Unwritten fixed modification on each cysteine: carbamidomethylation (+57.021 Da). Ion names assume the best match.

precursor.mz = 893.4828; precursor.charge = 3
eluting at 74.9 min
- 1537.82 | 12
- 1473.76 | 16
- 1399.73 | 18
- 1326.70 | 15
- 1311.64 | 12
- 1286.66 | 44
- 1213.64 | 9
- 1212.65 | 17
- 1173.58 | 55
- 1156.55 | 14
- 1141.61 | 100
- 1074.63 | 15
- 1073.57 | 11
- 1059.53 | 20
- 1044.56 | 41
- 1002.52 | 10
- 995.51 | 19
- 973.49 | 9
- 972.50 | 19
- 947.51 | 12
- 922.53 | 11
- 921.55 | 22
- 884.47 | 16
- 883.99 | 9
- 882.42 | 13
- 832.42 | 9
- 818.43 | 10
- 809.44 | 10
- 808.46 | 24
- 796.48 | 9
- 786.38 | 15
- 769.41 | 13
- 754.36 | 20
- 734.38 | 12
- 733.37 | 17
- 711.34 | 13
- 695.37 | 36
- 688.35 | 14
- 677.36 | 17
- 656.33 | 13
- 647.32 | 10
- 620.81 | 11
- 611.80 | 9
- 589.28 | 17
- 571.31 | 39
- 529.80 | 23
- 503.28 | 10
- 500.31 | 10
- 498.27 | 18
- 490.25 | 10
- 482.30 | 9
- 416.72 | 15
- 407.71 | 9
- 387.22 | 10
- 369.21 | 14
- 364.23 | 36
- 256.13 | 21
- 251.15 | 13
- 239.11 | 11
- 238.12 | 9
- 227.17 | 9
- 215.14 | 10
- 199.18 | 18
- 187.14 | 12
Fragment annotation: y4+ = 503.28 | y6+ = 733.37 | y8+ = 947.51 | y9+ = 1044.56 | y10+ = 1141.61 | y10++ = 571.31 | y11+ = 1212.65 | y12+ = 1326.70 | y13+ = 1473.76 | b2+ = 227.17 | b3+ = 364.23 | b6+ = 695.37 | b7+ = 808.46 | b8+ = 921.55 | b9++ = 529.80 | b13+ = 1537.82 | b13++ = 769.41 | b6-H2O+ = 677.36 | a2+ = 199.18 | int. TI-CO = 187.14 | int. TI = 215.14 | int. HT = 239.11 | int. IH = 251.15
Peptide candidates:
1. IIHTTEILHFFNAPPTITEDQIK - 0.90
Mods: none | Precursor error: +5.6 ppm | Intensity explained: 47% | Protein: RRM domain-containing protein (DPMN_095701, A0A9D4L8E1) | Location: 263-285 | Species: Dreissena polymorpha | Measured neutral mass: 2677.427 Da | Order not shown by the fragments: T4-E6, T16-I17, T18-E19, D20-K23

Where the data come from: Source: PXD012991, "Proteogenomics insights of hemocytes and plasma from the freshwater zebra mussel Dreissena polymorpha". The biological material was derived from Dreissena polymorpha. The peptides come from proteins digested with trypsin. The mass spectrometer was Q Exactive.